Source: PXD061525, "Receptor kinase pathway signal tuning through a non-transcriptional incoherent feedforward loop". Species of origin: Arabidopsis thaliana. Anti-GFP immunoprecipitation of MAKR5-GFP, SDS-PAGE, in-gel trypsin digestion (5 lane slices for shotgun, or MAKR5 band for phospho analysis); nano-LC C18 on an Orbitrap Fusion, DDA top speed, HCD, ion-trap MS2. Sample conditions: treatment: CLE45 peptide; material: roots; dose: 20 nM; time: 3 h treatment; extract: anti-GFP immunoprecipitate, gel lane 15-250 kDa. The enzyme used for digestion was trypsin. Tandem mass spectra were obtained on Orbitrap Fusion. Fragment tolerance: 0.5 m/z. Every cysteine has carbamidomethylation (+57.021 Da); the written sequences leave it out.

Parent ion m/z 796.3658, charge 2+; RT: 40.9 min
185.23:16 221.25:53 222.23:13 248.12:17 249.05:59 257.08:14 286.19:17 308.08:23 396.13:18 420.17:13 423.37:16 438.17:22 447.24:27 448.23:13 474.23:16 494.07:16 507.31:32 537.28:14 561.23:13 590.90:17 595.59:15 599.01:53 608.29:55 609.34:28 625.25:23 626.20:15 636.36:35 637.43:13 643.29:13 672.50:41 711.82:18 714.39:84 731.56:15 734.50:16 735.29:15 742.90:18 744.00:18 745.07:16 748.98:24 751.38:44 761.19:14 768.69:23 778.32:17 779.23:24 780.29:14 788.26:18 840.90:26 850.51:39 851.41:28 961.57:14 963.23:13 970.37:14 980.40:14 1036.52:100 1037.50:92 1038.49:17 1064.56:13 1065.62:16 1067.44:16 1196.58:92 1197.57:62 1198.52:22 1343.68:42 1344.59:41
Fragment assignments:
  507.31 y4
  636.36 y5 +E
  751.38 y6 +D
  850.51 y7 +V
  1036.52 y9 +GE
  1196.58 y10 +C
  599.01 y10 2+
  1343.68 y11 +F
  672.50 y11 2+
  249.05 b2 +TF
  396.13 b3 +F
  286.19 y2-NH3
  1067.44 b9-H2O
  221.25 a2
  637.43 y5 13C
  1197.57 y10 13C
  1344.59 y11 13C
Leading candidate: TFFCGEVDEGFKR - near certain
PTMs: only the fixed ones
Theoretical neutral mass: 1590.7137 Da
Precursor error: +2.1 ppm
Explained intensity: 43%
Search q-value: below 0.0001